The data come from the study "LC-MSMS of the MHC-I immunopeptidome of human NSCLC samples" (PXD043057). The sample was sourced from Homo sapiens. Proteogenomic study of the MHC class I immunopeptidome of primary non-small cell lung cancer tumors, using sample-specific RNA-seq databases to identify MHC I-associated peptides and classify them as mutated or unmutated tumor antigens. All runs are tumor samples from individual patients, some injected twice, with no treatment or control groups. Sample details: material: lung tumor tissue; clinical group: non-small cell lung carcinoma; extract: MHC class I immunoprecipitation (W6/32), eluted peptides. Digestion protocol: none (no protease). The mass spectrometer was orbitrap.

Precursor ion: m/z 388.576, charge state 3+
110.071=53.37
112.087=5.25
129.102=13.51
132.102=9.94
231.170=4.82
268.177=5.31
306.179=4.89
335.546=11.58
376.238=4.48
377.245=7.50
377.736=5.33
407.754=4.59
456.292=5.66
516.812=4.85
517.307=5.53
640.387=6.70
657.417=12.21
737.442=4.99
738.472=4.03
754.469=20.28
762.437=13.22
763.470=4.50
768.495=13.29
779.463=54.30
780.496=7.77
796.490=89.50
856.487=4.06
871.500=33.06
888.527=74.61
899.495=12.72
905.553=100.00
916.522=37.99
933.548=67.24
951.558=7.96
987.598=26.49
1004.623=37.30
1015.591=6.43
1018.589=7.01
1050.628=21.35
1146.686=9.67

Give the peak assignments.
m/z 132.102: y1 +L
m/z 231.170: y2 +V
m/z 640.387: b5
m/z 796.490: b6 +R
m/z 933.548: b7 +H
m/z 516.812: b8 2+ +V
m/z 1018.589: y8-NH3
m/z 268.177: b2-NH3
m/z 779.463: b6-NH3
m/z 916.522: b7-NH3
m/z 1015.591: b8-NH3
m/z 768.495: a6
m/z 905.553: a7
m/z 110.071: immonium H
m/z 112.087: immonium R-NH3

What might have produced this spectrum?
KRVQQRHVL
Reliability: near certain

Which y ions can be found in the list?
y1 and y2.

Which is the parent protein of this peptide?
Transcription factor Maf (MAF, O75444), residues 308 to 316.

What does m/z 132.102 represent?
That's y1 at m/z 132.102, in other words the last residue (L), charge 1+.